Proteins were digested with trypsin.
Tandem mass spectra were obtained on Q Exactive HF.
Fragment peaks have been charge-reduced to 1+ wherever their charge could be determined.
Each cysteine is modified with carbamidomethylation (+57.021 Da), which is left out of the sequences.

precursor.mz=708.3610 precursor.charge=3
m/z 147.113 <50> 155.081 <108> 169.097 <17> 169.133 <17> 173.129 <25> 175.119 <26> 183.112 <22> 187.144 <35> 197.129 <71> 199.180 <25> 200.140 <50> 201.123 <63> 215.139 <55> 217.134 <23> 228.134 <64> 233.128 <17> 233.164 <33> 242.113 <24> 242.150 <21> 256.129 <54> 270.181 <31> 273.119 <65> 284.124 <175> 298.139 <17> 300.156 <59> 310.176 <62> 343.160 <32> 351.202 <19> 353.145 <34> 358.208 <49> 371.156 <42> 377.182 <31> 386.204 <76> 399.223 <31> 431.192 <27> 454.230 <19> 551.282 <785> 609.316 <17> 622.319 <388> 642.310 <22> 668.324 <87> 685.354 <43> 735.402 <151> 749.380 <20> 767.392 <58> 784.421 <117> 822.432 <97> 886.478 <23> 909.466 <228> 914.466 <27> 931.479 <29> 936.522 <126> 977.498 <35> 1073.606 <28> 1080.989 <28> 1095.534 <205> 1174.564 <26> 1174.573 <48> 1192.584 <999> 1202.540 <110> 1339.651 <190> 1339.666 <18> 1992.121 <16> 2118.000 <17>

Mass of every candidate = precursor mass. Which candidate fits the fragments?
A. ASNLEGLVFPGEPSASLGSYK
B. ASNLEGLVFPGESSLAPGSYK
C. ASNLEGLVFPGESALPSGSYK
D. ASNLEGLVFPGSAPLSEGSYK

B. Matched b and y fragment ions: 12 for A, 16 for B, 13 for C and 11 for D.

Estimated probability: 99%
Peak assignments:
m/z 147.113: y1
m/z 155.081: internal-PG
m/z 169.097: internal-AP
m/z 173.129: internal-SL-CO
m/z 183.112: internal-SL-H2O
m/z 200.140: internal-NL-CO
m/z 201.123: internal-SL
m/z 228.134: internal-NL
m/z 242.113: internal-PGS
m/z 270.181: internal-GLV
m/z 273.119: b3
m/z 284.124: internal-PGE
m/z 300.156: internal-LEG
m/z 310.176: y2
m/z 358.208: a4
m/z 371.156: internal-PGES
m/z 386.204: b4
m/z 399.223: internal-EGLV
m/z 431.192: internal-FPGE
m/z 454.230: y4
m/z 551.282: y5
m/z 622.319: y6
m/z 668.324: b7-NH3
m/z 685.354: b7
m/z 735.402: y7
m/z 767.392: b8-NH3
m/z 784.421: b8
m/z 822.432: y8
m/z 909.466: y9
m/z 914.466: b9-NH3
m/z 931.479: b9
m/z 1095.534: y11
m/z 1174.573: y12-H2O
m/z 1192.584: y12
m/z 1339.651: y13